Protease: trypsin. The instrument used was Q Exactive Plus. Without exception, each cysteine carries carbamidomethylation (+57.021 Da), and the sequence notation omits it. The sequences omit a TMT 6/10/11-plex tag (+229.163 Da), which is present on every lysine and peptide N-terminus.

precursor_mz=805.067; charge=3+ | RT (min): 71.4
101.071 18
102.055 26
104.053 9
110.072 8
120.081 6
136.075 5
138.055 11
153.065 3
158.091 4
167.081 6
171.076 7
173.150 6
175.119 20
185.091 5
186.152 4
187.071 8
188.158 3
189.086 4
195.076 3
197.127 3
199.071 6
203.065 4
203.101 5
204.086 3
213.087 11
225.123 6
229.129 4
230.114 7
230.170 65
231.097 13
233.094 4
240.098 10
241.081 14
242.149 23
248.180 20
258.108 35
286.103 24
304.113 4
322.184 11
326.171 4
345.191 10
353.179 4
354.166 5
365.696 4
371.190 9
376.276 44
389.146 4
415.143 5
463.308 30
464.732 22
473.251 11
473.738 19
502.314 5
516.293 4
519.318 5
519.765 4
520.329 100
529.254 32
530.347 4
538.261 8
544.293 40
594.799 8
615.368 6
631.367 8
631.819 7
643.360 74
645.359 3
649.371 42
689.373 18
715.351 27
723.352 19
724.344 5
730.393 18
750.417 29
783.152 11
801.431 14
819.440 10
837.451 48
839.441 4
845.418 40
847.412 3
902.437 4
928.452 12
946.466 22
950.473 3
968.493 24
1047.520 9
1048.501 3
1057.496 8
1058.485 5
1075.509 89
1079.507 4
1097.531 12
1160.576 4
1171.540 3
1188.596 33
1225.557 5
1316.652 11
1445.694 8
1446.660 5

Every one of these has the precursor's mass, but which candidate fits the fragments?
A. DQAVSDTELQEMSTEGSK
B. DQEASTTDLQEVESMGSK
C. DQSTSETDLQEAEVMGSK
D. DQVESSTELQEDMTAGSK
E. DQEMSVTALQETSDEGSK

Final answer: A, DQAVSDTELQEMSTEGSK. Match counts for b and y ions: 18 for A, 5 for B, 5 for C, 5 for D and 6 for E.

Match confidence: confident
Ion assignments:
520.329  y3
1075.509  b8
643.360  b4
230.170  tag ion
837.451  y6
376.276  y1
649.371  y4
845.418  b6
544.293  b3
258.108  int(QE)
1188.596  b9
463.308  y2
750.417  y5
102.055  immonium E
968.493  y7
286.103  int(SDT-H2O)
242.149  int(LQ)
946.466  b7
730.393  b5
101.071  immonium Q
231.097  int(TE)
1097.531  y8
928.452  b7-H2O
213.087  int(TE-H2O)
1316.652  b10
473.251  b2
240.098  int(QE-H2O)
819.440  y6-H2O
1047.520  a8
371.190  int(ELQ)
104.053  immonium M
1445.694  b11
631.367  y4-H2O
1057.496  b8-H2O
187.071  int(EG)
171.076  int(ST-H2O)
230.114  int(QE-CO)
615.368  a4
502.314  y3-H2O
203.101  int(TE-CO)
1058.485  b8-NH3
189.086  int(ST)
353.179  int(ELQ-H2O)
304.113  int(SDT)
203.065  int(SD)
516.293  a3
389.146  int(QEM)
950.473  y7-H2O